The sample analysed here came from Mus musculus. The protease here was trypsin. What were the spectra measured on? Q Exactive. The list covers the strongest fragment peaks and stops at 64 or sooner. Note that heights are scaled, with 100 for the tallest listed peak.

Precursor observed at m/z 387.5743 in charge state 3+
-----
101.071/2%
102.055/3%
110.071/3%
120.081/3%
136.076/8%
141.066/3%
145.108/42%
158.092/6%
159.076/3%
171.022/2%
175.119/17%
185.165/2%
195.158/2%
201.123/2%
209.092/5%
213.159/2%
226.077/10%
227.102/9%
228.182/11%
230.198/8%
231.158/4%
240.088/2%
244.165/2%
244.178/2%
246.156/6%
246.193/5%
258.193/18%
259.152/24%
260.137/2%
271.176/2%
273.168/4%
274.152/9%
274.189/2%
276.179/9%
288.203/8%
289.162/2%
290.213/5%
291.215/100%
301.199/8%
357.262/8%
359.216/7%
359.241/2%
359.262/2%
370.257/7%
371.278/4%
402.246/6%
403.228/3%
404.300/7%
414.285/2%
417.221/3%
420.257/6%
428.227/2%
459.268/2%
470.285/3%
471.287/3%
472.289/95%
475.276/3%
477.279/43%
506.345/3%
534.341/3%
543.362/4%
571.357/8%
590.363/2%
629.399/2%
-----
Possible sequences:
  (+144.10)-IVDVIGEK(+144.10): 99%
PTMs: an iTRAQ 4-plex tag on the N-terminus and an iTRAQ 4-plex tag on K8; Monoisotopic mass: 1159.7056 Da; Precursor mass error: -3.9 ppm; Share of listed intensity explained: 60%; Bond coverage: 7 of 7; Taxon: Mus musculus; Observed mass: 1159.701 Da; Stretches of unproven order: none
Ion assignments: [(102.055, "Imm-E"), (145.108, "cleaved tag"), (185.165, "internal VI-CO"), (213.159, "internal VI"), (230.198, "a1+"), (258.193, "b1+"), (274.189, "y1-NH3+"), (291.215, "y1+"), (357.262, "b2+"), (402.246, "y2-H2O+"), (403.228, "y2-NH3+"), (420.257, "y2+"), (459.268, "y3-H2O+"), (472.289, "b3+"), (477.279, "y3+"), (543.362, "a4+"), (571.357, "b4+"), (590.363, "y4+")]